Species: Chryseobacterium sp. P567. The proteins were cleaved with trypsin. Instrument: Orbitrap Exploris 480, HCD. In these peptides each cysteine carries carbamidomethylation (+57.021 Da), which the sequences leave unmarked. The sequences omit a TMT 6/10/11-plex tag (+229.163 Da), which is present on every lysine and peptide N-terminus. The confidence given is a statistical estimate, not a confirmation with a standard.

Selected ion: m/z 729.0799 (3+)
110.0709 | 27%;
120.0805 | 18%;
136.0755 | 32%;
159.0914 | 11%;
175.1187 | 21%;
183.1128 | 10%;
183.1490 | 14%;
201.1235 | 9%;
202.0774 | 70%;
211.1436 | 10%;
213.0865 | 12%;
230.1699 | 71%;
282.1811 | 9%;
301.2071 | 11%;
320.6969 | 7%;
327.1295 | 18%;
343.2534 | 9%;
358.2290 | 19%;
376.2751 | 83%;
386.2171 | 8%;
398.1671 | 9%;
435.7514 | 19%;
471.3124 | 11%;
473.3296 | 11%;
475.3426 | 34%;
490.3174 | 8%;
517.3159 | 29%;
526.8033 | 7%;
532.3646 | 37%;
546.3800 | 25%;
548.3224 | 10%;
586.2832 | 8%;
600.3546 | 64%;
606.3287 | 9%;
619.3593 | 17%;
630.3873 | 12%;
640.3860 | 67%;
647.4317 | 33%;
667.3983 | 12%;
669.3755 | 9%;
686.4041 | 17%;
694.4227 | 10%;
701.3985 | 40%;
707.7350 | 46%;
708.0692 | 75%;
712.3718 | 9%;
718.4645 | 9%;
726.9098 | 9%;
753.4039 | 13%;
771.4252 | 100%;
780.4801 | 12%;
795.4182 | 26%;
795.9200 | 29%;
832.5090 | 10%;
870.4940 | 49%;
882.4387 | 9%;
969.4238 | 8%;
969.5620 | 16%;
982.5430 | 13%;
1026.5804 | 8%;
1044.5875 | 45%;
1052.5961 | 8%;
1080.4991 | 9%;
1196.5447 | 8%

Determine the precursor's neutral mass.
2184.218 Da, obtained as 3 × (m/z − 1.00728).

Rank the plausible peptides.
APIEMVVTAPDNATAVK [99%]

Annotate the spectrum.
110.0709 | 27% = unknown;
120.0805 | 18% = unknown;
136.0755 | 32% = unknown;
159.0914 | 11% = unknown;
175.1187 | 21% = unknown;
183.1128 | 10% = unknown;
183.1490 | 14% = unknown;
201.1235 | 9% = unknown;
202.0774 | 70% = unknown;
211.1436 | 10% = unknown;
213.0865 | 12% = unknown;
230.1699 | 71% = intact tag;
282.1811 | 9% = unknown;
301.2071 | 11% = b1;
320.6969 | 7% = unknown;
327.1295 | 18% = internal PDN;
343.2534 | 9% = unknown;
358.2290 | 19% = unknown;
376.2751 | 83% = y1;
386.2171 | 8% = unknown;
398.1671 | 9% = internal APDN;
435.7514 | 19% = unknown;
471.3124 | 11% = unknown;
473.3296 | 11% = unknown;
475.3426 | 34% = y2;
490.3174 | 8% = unknown;
517.3159 | 29% = unknown;
526.8033 | 7% = unknown;
532.3646 | 37% = unknown;
546.3800 | 25% = y3;
548.3224 | 10% = unknown;
586.2832 | 8% = unknown;
600.3546 | 64% = unknown;
606.3287 | 9% = unknown;
619.3593 | 17% = unknown;
630.3873 | 12% = unknown;
640.3860 | 67% = b4;
647.4317 | 33% = y4;
667.3983 | 12% = unknown;
669.3755 | 9% = unknown;
686.4041 | 17% = unknown;
694.4227 | 10% = unknown;
701.3985 | 40% = unknown;
707.7350 | 46% = unknown;
708.0692 | 75% = unknown;
712.3718 | 9% = unknown;
718.4645 | 9% = y5;
726.9098 | 9% = unknown;
753.4039 | 13% = unknown;
771.4252 | 100% = b5;
780.4801 | 12% = unknown;
795.4182 | 26% = unknown;
795.9200 | 29% = unknown;
832.5090 | 10% = y6;
870.4940 | 49% = b6;
882.4387 | 9% = unknown;
969.4238 | 8% = unknown;
969.5620 | 16% = b7;
982.5430 | 13% = unknown;
1026.5804 | 8% = y8-H2O;
1044.5875 | 45% = y8;
1052.5961 | 8% = b8-H2O;
1080.4991 | 9% = unknown;
1196.5447 | 8% = unknown

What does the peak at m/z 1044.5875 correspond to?
The m/z 1044.5875 peak is y8, meaning the last 8 residues (PDNATAVK), charge 1+.

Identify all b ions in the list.
b1, b4, b5, b6 and b7.